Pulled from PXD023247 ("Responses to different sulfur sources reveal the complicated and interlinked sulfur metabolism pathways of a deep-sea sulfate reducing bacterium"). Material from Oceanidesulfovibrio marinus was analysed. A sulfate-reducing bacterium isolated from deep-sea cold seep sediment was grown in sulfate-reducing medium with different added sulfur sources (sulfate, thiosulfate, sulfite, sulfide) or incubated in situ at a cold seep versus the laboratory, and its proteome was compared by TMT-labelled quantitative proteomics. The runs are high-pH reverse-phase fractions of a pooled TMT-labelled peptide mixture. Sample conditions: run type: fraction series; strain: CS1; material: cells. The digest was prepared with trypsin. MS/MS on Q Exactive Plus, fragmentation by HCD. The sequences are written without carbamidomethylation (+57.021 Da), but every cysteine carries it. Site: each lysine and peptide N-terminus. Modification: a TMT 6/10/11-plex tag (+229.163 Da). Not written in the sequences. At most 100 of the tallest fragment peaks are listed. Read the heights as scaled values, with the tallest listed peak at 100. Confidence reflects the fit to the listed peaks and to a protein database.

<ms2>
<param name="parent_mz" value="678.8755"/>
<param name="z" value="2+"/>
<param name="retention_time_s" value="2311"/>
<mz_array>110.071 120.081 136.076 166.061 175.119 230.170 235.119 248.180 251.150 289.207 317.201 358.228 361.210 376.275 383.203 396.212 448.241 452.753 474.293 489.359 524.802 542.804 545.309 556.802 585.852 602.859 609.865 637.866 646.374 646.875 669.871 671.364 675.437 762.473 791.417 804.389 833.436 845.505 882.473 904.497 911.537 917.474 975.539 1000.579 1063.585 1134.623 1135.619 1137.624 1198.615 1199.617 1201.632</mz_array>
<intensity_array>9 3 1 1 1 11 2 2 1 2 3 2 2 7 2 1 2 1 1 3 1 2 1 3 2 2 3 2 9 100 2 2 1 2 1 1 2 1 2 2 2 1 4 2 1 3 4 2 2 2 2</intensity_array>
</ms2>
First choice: SMM(+15.99)SWLK (fairly high)
PTMs: oxidation on M3 | Error: +1.3 ppm | Cleavages seen: 6 of 6 | Protein match: Ketol-acid reductoisomerase (NADP(+)) (ilvC, A0A6P1ZGI2) | Observed mass: 1355.736 Da | Residues whose order the peaks leave open: none
Annotation: 230.170 = whole tag; 289.207 = a1; 317.201 = b1; 376.275 = y1; 448.241 = b2; 489.359 = y2; 646.875 = precursor-CH4SO^2+; 669.871 = precursor-H2O^2+; 675.437 = y3; 762.473 = y4; 804.389 = b5-CH4SO; 845.505 = y5-CH4SO; 917.474 = b6-CH4SO